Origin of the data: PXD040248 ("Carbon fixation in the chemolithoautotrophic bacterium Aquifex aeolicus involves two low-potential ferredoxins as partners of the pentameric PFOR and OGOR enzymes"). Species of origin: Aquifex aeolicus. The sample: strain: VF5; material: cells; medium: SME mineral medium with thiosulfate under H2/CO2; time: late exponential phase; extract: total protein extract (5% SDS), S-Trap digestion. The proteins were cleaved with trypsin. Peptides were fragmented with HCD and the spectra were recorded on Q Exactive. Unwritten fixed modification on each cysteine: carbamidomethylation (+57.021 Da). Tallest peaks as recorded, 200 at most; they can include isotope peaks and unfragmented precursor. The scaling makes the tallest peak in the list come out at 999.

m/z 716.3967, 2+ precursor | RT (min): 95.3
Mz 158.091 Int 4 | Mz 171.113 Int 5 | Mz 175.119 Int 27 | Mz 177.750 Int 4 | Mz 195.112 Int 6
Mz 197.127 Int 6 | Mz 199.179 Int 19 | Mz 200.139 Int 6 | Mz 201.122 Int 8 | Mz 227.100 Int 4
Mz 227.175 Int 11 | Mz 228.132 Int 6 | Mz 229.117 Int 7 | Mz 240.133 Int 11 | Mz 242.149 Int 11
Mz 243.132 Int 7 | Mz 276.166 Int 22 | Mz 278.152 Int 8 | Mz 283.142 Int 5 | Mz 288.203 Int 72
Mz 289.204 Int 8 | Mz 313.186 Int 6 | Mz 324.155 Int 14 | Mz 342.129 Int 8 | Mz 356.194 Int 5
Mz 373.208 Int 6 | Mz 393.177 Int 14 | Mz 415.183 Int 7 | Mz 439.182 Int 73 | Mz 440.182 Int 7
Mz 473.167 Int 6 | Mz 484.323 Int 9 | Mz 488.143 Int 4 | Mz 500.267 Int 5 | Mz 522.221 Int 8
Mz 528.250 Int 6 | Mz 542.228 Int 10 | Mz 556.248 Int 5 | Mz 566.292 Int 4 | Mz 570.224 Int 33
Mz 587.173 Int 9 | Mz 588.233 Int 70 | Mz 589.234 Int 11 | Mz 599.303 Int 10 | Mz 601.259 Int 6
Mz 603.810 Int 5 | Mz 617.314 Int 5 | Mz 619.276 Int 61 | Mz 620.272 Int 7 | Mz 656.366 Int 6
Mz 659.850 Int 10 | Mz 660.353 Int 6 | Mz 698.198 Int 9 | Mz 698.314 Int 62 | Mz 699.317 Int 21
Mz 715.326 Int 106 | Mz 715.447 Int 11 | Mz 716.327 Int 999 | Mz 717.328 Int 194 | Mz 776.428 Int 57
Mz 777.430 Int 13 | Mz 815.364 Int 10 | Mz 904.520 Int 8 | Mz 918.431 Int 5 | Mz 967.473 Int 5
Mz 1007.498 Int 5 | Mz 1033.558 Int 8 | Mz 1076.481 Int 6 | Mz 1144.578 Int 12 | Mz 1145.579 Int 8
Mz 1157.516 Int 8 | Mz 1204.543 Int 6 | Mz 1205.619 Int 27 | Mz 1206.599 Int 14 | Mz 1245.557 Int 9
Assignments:
- 158.091: y1-NH3
- 175.119: y1
- 199.179: a2
- 227.175: b2
- 288.203: y2
- 289.204: y2+i
- 415.183: LGDE internal
- 566.292: y4
- 656.366: b6
- 659.850: y11^2
- 660.353: y11^2+i
- 776.428: y6
- 777.430: y6+i
- 904.520: y7
- 1033.558: y8
- 1144.578: b10
- 1145.579: b10+i
- 1205.619: y10
Putative IDs: {"ILGDEKPIYDIR": "high"}
Modified residues: none
Formula: C65H106N16O20
Calculated mass: 1430.7769 Da
Bond coverage: 8 of 11
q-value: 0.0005
Protein's organism: Aquifex aeolicus
Stretches of unproven order: G3-D4, P7-I8, Y9-D10